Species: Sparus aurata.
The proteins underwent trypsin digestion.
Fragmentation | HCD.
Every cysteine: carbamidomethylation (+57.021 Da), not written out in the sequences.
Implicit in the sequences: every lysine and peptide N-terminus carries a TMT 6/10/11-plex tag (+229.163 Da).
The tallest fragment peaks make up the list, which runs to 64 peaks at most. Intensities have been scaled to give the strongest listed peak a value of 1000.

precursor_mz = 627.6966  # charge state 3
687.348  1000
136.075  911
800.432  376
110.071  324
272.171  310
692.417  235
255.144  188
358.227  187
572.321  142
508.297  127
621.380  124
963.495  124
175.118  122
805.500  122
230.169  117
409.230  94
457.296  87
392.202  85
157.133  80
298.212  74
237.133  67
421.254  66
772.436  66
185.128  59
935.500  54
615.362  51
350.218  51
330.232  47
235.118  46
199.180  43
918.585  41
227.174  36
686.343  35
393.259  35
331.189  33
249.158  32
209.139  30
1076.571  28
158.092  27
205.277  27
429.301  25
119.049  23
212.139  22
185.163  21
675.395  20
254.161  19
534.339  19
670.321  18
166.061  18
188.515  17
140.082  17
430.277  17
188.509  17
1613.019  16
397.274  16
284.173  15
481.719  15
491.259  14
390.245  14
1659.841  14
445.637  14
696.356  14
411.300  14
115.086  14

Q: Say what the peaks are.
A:
ion	m/z
imm. H	110.071
imm. Y	136.075
int IA-28	157.133
y(1)-17	158.092
y(1)	175.118
int IA	185.128
int LI-28	199.180
int VH-28	209.139
int LI	227.174
tag ion	230.169
int HP	235.118
int VH	237.133
y(2)-18	254.161
y(2)-17	255.144
y(2)	272.171
int LIA	298.212
a(1)	330.232
int IVH	350.218
b(1)	358.227
y(3)-17	392.202
int IAIV	397.274
y(3)	409.230
int LIAI	411.300
int AIVH	421.254
a(2)	429.301
b(2)	457.296
y(4)	508.297
b(3)	572.321
y(5)	621.380
b(4)-17	670.321
y(6)-17	675.395
b(4)	687.348
y(6)	692.417
a(5)	772.436
b(5)	800.432
y(7)	805.500
y(8)	918.585
a(6)	935.500
b(6)	963.495
b(7)	1076.571

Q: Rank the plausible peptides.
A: QVDDLYLIAIVHPR
Reliability: firm
Could also be: n/a

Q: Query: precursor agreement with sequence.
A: The theoretical m/z is 627.6980, which gives an error of -2.3 ppm.